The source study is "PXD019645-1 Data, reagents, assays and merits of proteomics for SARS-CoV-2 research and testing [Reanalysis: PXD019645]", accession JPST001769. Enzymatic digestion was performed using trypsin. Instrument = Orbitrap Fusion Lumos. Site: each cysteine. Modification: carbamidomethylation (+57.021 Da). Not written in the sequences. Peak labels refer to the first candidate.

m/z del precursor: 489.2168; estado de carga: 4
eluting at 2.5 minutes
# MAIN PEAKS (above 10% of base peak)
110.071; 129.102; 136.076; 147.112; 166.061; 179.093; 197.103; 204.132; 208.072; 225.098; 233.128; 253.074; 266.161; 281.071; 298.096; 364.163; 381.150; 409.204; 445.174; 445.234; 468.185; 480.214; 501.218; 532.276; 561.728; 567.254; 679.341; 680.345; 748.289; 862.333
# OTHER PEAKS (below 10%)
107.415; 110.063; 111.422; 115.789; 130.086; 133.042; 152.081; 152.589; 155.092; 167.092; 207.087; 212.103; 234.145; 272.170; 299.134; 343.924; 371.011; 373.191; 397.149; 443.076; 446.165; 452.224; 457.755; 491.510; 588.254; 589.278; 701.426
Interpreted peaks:
- 147.112: y1 +K
- 204.132: y2 +G
- 364.163: y3 +C
- 501.218: y4 +H
- 588.254: y5 +S
- 748.289: y6 +C
- 862.333: y7 +N
- 561.728: y9 2+ +PY
- 225.098: b2 +SH
- 397.149: b4 +DG
- 468.185: b5 +A
- 567.254: b6 +V
- 129.102: y1-H2O
- 130.086: y1-NH3
- 207.087: b2-H2O
- 197.103: a2
- 266.161: int(HK)
- 298.096: int(HC)
- 381.150: int(HDGA)
- 110.071: imm H
- 133.042: imm C(cam)
- 136.076: imm Y
Candidates, best first:
#1 SHDGAVHKPYNCSHCGK: 0.99
Chemical formula: C80H120N28O26S2
Error: +0.6 ppm
Bond coverage: 12 of 16
Precursor neutral mass: 1952.838 Da
Order not shown by the fragments: S1-H2, D3-G4, H7-K8, P9-Y10